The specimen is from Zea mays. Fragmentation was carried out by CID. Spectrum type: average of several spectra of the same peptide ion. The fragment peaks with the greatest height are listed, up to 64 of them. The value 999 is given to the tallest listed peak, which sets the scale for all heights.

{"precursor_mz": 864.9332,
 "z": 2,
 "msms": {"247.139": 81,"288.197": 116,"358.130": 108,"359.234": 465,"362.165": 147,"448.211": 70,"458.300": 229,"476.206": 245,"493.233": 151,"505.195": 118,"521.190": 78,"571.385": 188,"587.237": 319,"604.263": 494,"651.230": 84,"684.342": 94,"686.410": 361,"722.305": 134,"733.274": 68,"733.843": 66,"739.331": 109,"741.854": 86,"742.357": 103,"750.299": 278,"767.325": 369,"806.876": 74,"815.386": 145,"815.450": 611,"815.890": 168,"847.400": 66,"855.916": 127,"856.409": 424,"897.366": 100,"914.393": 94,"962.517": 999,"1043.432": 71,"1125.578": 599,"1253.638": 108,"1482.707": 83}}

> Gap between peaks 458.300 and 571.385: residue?
The two peaks differ by 113.085; this matches leucine or isoleucine (L/I), residue mass 113.084.

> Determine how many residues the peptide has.
It has 14 residues.

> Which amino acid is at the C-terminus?
Residue: arginine (R).

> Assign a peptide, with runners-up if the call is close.
1) VFDNQYFEDLVALR (very high)

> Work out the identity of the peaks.
247.14: b2
288.20: y2
358.13: int(DNQ)
359.23: y3
362.17: b3
448.21: a4
458.30: y4
476.21: b4
505.20: int(FDNQ)
521.19: int(DNQY)
571.39: y5
587.24: b5-NH3
604.26: b5
684.34: y11++
686.41: y6
739.33: a6
741.85: y12++
742.36: y12++ 13C
750.30: b6-NH3
767.33: b6
806.88: y13-NH3++
815.39: y13++
815.45: y7
815.89: y13++ 13C
855.92: p-H2O++
856.41: p-NH3++
897.37: b7-NH3
914.39: b7
962.52: y8
1043.43: b8
1125.58: y9
1253.64: y10
1482.71: y12

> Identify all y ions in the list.
y2, y3, y4, y5, y6, y7, y8, y9, y10, y11, y12 and y13.

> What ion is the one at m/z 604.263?
m/z 604.263, ion b5, the first 5 residues (VFDNQ), charge 1+.

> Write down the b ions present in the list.
b2, b3, b4, b5, b6, b7 and b8.

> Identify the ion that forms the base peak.
That peak, m/z 962.517, is y8: the last 8 residues (FEDLVALR), charge 1+.